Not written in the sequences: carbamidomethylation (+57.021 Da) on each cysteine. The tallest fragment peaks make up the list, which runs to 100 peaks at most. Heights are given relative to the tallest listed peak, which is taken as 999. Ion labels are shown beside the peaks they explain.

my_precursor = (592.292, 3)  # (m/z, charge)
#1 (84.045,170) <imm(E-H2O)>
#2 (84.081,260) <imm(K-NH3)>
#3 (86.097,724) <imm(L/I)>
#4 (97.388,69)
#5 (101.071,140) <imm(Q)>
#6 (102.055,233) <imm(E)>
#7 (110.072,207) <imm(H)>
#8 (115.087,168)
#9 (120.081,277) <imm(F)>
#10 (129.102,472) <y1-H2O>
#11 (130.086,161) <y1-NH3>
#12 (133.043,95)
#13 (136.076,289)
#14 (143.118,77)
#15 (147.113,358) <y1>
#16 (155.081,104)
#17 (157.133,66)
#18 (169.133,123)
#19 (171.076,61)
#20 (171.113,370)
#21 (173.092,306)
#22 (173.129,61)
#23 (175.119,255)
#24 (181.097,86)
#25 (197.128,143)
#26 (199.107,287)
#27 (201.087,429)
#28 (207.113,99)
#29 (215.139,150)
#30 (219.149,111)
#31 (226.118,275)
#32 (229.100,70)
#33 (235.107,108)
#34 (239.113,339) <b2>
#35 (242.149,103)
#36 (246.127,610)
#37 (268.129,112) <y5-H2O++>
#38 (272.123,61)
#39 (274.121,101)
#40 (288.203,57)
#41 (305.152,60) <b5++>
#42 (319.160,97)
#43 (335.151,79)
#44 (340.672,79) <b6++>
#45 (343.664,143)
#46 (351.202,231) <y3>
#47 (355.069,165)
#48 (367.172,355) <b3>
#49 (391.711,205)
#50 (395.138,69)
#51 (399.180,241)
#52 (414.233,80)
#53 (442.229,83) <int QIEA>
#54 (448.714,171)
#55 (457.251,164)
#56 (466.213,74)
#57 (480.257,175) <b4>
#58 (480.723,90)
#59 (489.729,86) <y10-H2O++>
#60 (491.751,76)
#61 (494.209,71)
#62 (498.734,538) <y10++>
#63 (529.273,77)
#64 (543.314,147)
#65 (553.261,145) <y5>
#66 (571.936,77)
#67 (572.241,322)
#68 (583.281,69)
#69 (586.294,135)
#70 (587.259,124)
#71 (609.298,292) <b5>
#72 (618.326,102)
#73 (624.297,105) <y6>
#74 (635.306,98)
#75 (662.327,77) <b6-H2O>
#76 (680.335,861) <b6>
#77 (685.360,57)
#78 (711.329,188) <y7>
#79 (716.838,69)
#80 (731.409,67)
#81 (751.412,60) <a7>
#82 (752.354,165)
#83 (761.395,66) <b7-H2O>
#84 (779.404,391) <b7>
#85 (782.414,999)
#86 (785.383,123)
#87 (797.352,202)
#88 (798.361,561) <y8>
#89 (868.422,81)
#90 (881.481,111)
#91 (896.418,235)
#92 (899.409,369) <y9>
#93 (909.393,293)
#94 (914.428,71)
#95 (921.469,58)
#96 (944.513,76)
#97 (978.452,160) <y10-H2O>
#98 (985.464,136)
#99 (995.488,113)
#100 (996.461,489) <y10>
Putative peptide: THQIEAVPTSSASDGFK 99%
Modifications: none; Formula: C76H119N21O28; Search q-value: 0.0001; Protein's organism: Homo sapiens; Order not shown by the fragments: T1-H2, S13-D14, G15-F16
Looks chimeric with: DRDGQPQVVPVEGPQR (3+, m/z 592.97): 175.119: y1, 457.251: y4, 572.241: b5, 586.294: y5, 685.360: y6, 782.414: y7, 797.352: b7, 881.481: y8, 896.418: b8, 995.488: b9

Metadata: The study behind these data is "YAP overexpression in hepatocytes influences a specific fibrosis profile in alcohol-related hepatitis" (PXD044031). Species: Homo sapiens. Conditions of this sample: material: liver tissue; extract: insoluble fraction (RIPA pellet re-extraction). Digestion was done with trypsin. Acquired on Q Exactive Plus with HCD.